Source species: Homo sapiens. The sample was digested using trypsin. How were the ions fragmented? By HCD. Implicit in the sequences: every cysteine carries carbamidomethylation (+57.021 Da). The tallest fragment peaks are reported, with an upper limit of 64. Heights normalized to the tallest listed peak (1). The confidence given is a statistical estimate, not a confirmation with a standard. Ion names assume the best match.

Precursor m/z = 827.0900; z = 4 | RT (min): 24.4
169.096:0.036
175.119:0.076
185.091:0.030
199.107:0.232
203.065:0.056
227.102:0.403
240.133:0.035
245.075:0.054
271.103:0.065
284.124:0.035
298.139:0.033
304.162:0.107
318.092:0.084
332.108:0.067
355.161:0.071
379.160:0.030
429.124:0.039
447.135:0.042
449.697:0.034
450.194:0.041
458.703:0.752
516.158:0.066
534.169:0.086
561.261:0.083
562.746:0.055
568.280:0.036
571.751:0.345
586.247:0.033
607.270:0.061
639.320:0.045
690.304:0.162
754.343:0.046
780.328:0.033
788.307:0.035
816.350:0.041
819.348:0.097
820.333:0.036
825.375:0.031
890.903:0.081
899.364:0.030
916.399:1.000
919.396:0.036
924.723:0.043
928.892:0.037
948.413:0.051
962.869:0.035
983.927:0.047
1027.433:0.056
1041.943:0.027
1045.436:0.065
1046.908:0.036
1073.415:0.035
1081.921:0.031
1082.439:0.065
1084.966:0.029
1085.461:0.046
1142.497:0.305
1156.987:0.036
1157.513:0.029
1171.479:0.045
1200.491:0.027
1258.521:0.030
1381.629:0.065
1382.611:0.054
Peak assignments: 169.096: int PA; 175.119: y1; 185.091: int SP; 199.107: int PE-CO; 203.065: b2; 227.102: int PE; 240.133: int PAA; 245.075: int DE; 284.124: int DPA; 298.139: int APE; 304.162: y2; 318.092: b3; 332.108: int DES; 355.161: int DPAA; 429.124: b4-H2O; 447.135: b4; 449.697: y7-H2O^2; 450.194: y7-NH3^2; 458.703: y7^2; 516.158: b5-H2O; 534.169: b5; 561.261: y4; 562.746: y9-H2O^2; 571.751: y9^2; 607.270: y10^2; 690.304: y5; 819.348: y6; 890.903: y15^2; 899.364: y7-NH3; 916.399: y7; 924.723: y26^3; 948.413: y16^2; 962.869: b19^2; 983.927: y17^2; 1027.433: y8-H2O; 1045.436: y8; 1046.908: b21^2; 1073.415: b22-H2O^2; 1082.439: b22^2; 1084.966: y19^2; 1085.461: y19^2 13C; 1142.497: y9; 1156.987: y21^2; 1200.491: y22^2; 1381.629: y12
Shortlist:
  SDDESPSTSSGSSDADQRDPAAPEPEEQEER (confident)
Modifications: none
Error: -1.5 ppm
Matched intensity: 88%
From protein: Ubiquitin-conjugating enzyme E2 E3 (UBE2E3, Q969T4)
Position in protein: 8-38
Taxon: Homo sapiens
Order taken from the database: S1-D2, P6-S9, G11-S12, S13-D14, Q17-D19, P20-A21, Q28-E29